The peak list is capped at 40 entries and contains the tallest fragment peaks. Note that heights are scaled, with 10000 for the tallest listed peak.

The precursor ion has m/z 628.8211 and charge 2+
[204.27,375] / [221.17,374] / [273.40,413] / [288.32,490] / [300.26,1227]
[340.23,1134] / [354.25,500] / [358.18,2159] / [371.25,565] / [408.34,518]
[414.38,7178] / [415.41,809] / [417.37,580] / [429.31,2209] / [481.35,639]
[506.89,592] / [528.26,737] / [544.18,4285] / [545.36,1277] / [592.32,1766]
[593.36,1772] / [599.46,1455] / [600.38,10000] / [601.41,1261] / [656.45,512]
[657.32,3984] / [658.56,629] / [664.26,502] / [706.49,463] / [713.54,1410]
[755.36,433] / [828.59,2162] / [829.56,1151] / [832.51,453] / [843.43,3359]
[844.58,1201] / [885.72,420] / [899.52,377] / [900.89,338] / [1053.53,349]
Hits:
  C[Pyro-carbamidomethyl]TLADIWPLGK (prob. 75%)
  anything else (prob. 25%)
Ions assigned: 600.38 y5, 414.38 y4, 544.18 b5, 657.32 b6, 843.43 b7, 429.31 b4, 828.59 y7, 358.18 b3, 713.54 y6, 545.36 b5 M+1, 601.41 y5 M+1, 300.26 y3-17, 844.58 b7 M+1, 829.56 y7 M+1, 340.23 b3-18, 415.41 y4 M+1, 506.89 y9^2, 899.52 y8, 204.27 y2, 1053.53 b9

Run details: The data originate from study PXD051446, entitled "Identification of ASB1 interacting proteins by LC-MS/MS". Biological source: Mus musculus. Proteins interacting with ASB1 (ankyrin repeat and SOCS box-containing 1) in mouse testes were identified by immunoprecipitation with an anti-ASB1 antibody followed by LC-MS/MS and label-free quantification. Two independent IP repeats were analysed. Sample conditions: material: testis; treatment: anti-ASB1 immunoprecipitation; extract: immunoprecipitate, in-gel tryptic digest. The protease here was trypsin. The measurements were made on LTQ Orbitrap Velos. Fragment tolerance: 0.5 m/z.